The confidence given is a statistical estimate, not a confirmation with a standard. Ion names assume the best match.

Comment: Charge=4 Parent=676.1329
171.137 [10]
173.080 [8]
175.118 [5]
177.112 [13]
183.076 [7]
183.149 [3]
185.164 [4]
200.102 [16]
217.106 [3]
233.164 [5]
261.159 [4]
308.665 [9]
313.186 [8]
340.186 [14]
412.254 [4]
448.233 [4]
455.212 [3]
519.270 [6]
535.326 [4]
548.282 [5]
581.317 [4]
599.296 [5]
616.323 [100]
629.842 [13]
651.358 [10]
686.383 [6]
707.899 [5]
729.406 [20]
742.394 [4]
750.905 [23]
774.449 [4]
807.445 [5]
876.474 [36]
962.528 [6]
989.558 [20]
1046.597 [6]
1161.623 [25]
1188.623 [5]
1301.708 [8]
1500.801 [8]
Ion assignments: y1 +R at 175.118 | y3 +LC(cam) at 448.233 | y4 +A at 519.270 | y5 +P at 616.323 | y5 2+ at 308.665 | y6 +L at 729.406 | y7 +F at 876.474 | y8 +L at 989.558 | b2 +AQ at 200.102 | b3 +L at 313.186 | b4 +V at 412.254 | b10 at 1046.597 | b11 +D at 1161.623 | b11 2+ at 581.317 | b12 2+ +P at 629.842 | b13 2+ +L at 686.383 | b14 +E at 1500.801 | b14 2+ at 750.905 | b15 2+ +L at 807.445 | y5-NH3 at 599.296 | b2-NH3 at 183.076 | b14-NH3 2+ at 742.394 | int LF-CO at 233.164 | int LF at 261.159 | int PLE at 340.186 | int DPLE at 455.212
Matches:
* AQLVVIAHDVDPLELVLFLPALC(cam)R [99%]
Error: -0.4 ppm
Bonds covered: 16 of 23
Protein's organism: Drosophila melanogaster
Measured neutral mass: 2700.502 Da
Residues whose order the peaks leave open: A1-Q2, V5-V10, L22-C23

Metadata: Sample: Drosophila melanogaster. TurboID proximity labeling in Drosophila ovaries was used to map the proximal proteome of the piRNA biogenesis endoribonuclease Zucchini (Zuc). Biotinylated peptides from ovaries expressing Zuc-TurboID were compared with a control TurboID construct, here a nuclear export signal (NES) TurboID. Conditions of this sample: material: ovary; genotype: transgenic Zucchini-TurboID; treatment: bait: Zucchini-TurboID; extract: streptavidin-enriched biotinylated peptides. Digest: trypsin. The measurements used Orbitrap Eclipse as the mass spectrometer and HCD for fragmentation.